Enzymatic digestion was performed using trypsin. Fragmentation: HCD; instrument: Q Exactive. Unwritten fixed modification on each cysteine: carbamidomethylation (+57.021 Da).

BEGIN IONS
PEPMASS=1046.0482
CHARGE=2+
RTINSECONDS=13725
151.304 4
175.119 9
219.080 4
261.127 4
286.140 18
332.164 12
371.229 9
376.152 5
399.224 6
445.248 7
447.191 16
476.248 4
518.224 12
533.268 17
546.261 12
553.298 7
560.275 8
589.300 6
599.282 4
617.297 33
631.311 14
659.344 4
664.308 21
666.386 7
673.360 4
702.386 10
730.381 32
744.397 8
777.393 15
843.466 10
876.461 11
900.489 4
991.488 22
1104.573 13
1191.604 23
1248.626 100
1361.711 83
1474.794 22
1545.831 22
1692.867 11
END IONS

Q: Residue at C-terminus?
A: It is arginine (R).

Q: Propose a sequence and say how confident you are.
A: VADIM(ox)AILGSIDVIMGSVDR (0.99)

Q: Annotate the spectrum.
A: y1+ +R at 175.119, y4+ +SVD at 476.248, y5+ +G at 533.268, y6+ +M at 664.308, y7+ +I at 777.393, y8+ +V at 876.461, y9+ +D at 991.488, y10+ +I at 1104.573, y11+ +S at 1191.604, y12+ +G at 1248.626, y13+ +L at 1361.711, y14+ +I at 1474.794, y15+ +A at 1545.831, y16+ +M(ox) at 1692.867, b3+ +VAD at 286.140, b4+ +I at 399.224, b5+ +M(ox) at 546.261, b6+ +A at 617.297, b7+ +I at 730.381, b8+ +L at 843.466, b9+ +G at 900.489, b6-CH4SO+ at 553.298, b6-H2O+ at 599.282, b7-CH4SO+ at 666.386, a4+ at 371.229, a6+ at 589.300, a7+ at 702.386, internal M(ox)A at 219.080, internal IM(ox) at 261.127, internal IM(ox)A at 332.164, internal DIM(ox) at 376.152, internal IM(ox)AI at 445.248, internal ADIM(ox) at 447.191

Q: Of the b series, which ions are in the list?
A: b3, b4, b5, b6, b7, b8 and b9.

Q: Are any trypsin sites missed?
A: Zero missed sites.

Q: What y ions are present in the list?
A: y1, y4, y5, y6, y7, y8, y9, y10, y11, y12, y13, y14, y15 and y16.

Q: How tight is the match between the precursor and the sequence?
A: The computed m/z is 1046.0449; the error is therefore +3.2 ppm.